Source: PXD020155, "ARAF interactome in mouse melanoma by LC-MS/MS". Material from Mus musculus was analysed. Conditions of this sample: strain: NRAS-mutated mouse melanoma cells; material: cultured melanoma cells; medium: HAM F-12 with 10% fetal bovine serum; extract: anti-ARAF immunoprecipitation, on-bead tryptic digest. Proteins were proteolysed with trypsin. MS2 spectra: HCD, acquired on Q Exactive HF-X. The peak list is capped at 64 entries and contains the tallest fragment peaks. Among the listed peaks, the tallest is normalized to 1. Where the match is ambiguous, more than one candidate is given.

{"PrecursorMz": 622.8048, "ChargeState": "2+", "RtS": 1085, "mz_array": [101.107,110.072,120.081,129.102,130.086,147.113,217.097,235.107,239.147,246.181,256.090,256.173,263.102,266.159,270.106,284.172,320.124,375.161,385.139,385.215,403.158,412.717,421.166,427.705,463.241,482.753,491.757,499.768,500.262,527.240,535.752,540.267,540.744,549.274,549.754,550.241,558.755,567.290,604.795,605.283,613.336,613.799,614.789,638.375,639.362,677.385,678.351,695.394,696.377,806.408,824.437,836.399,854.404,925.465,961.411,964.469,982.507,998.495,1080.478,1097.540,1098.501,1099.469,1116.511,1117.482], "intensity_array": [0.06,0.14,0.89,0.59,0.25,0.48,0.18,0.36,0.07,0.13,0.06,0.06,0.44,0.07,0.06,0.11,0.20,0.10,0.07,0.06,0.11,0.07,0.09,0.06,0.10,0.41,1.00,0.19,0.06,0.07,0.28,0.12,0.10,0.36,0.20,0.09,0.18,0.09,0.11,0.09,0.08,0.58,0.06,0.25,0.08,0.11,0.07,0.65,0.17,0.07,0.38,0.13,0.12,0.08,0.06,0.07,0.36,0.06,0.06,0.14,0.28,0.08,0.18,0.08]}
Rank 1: FDGTEGPRTHK 0.99
Modifications: none
Chemical formula: C53H81N17O18
Precursor error: +0.4 ppm
Share of listed intensity explained: 73%
Backbone bonds with an ion: 9 of 10
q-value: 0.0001
Taxon: Mus musculus
Measured neutral mass: 1243.595 Da
Order taken from the database: P7-R8
Fragment ions: y1 = 147.113, y2 = 284.172, y3 = 385.215, y5 = 638.375, y6 = 695.394, y7 = 824.437, y7^2 = 412.717, y8^2 = 463.241, y9 = 982.507, y9^2 = 491.757, y10 = 1097.540, y10^2 = 549.274, b2 = 263.102, b3 = 320.124, b4 = 421.166, b10 = 1098.501, b10^2 = 549.754, y1-18 = 129.102, y1-17 = 130.086, y2-18 = 266.159, y6-18 = 677.385, y9-18^2 = 482.753, y10-18^2 = 540.267, b4-18 = 403.158, b10-18 = 1080.478, b10-18^2 = 540.744, a2 = 235.107, prec-18^2 = 613.799, imm. K = 101.107, imm. H = 110.072, imm. F = 120.081